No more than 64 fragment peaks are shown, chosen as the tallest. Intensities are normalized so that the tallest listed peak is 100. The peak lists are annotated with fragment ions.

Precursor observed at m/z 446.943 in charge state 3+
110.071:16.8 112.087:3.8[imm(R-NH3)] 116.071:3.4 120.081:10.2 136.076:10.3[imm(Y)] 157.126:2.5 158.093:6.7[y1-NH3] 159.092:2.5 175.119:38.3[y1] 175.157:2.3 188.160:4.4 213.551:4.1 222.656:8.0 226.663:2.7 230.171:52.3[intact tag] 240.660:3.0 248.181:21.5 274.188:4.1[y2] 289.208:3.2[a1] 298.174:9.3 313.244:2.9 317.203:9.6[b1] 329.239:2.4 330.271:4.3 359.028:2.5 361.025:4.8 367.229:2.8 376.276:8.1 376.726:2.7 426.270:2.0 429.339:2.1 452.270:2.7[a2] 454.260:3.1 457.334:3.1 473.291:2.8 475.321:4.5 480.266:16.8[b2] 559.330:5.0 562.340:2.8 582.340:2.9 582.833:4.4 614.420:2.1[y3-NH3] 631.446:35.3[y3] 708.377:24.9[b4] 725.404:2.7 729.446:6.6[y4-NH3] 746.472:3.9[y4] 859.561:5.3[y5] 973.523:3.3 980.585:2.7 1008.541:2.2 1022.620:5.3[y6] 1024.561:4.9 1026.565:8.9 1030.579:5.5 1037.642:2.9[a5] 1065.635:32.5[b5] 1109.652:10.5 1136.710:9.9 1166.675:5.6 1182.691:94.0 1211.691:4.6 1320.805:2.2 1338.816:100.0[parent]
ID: [TMT6plex]-SYLDK[TMT6plex]VR
Probability: 0.99
PTMs: a TMT 6/10/11-plex tag on the N-terminus and a TMT 6/10/11-plex tag on K5; Elemental formula: C55[13C]8H105N13[15N]2O16; Calculated mass: 1337.8073 Da; Matched intensity: 54%; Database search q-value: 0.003; Peptide ends: one end was not made by the enzyme; Residues the ladder does not order: none

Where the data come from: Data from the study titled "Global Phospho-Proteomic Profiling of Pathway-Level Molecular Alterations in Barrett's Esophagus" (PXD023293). Organism: Homo sapiens. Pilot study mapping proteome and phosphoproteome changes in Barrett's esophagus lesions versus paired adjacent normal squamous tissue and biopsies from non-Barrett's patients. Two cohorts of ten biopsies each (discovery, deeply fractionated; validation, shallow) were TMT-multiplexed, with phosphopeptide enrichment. The digest was prepared with trypsin. Run on Q Exactive HF-X. Multiply charged fragments may be listed at their singly charged m/z, since the data were charge-deconvoluted.